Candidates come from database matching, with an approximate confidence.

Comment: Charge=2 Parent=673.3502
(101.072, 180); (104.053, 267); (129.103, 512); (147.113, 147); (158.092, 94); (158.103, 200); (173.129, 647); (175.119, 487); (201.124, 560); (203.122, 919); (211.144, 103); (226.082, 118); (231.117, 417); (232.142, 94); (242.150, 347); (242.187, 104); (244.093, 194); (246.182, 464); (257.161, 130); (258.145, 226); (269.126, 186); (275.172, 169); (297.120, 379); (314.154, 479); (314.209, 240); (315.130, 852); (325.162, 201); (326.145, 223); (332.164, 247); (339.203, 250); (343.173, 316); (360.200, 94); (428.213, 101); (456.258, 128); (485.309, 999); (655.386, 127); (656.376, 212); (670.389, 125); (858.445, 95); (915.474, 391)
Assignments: y1 (147.113); y2 (275.172); y4 (485.309); y6 (670.389); y8 (858.445); y9 (915.474); b2 (231.117); b3 (332.164); y1-H2O (129.103); y2-H2O (257.161); y2-NH3 (258.145); b3-H2O (314.154); a2 (203.122); QPL internal (339.203); Q immonium (101.072); M immonium (104.053)
Plausible peptides:
#1 MVTVGGMGQPLQK [secure]
Mods: none | Formula: C57H100N16O17S2 | Precursor mass error: -2.6 ppm | Bond coverage: 8 of 12 | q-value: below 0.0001 | Protein: Succinate-semialdehyde dehydrogenase (NCU00936, V5IQD0) | Position in protein: 524-536 | Residues the ladder does not order: M1-V2, G6-M7, G8-Q9, P10-L11

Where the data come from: Sample origin: Neurospora crassa. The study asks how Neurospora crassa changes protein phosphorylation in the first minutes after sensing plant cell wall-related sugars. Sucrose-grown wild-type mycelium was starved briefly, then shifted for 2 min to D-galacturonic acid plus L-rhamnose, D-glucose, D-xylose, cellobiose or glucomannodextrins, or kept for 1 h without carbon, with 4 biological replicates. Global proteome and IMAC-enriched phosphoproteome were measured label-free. Experimental condition: strain: FGSC 2489; genotype: wild type; medium: Vogel's salts, pre-grown on 2% sucrose; treatment: D-galacturonic acid + L-rhamnose; dose: 1 mM each; time: 2 minute. Enzymatic digestion was performed using trypsin. The instrument in this experiment was Q Exactive.